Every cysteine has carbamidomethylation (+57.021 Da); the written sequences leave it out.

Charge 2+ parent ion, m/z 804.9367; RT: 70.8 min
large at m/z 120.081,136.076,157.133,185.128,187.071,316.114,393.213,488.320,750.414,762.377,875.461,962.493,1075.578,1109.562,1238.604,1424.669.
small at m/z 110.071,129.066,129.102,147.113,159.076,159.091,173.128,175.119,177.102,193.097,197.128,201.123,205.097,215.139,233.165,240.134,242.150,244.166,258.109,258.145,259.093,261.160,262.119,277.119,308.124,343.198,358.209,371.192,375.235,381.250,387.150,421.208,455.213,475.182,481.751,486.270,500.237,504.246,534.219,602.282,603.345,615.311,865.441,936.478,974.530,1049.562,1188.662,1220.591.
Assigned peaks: 147.113 (y1), 244.166 (y2), 358.209 (y3), 486.270 (y4), 615.311 (y5), 762.377 (y6), 875.461 (y7), 974.530 (y8), 1075.578 (y9), 1188.662 (y10), 201.123 (b2), 258.145 (b3), 421.208 (b4), 129.102 (y1-H2O), 240.134 (b3-H2O), 173.128 (a2), 393.213 (a4), 308.124 (internal SGY), 120.081 (imm(F)), 136.076 (imm(Y))
Possible identities:
#1 LSGYLTVLFEQNPK [0.99]
Elemental formula: C75H117N17O22; Precursor error: +1.8 ppm; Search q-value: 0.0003; Measured neutral mass: 1607.859 Da; Stretches of unproven order: L1-S2
Probably mixed in: LAGEEFPDFDLSLR (2+, m/z 804.90): 175.119 (y1), 185.128 (b2), 242.150 (b3), 371.192 (b4), 375.235 (y3), 488.320 (y4), 500.237 (b5), 603.345 (y5), 750.414 (y6), 865.441 (y7), 962.493 (y8), 1109.562 (y9), 1238.604 (y10), 1424.669 (y12)

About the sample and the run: Proteins were cut into peptides with trypsin. Spectra from Orbitrap Exploris 480, fragmentation method HCD.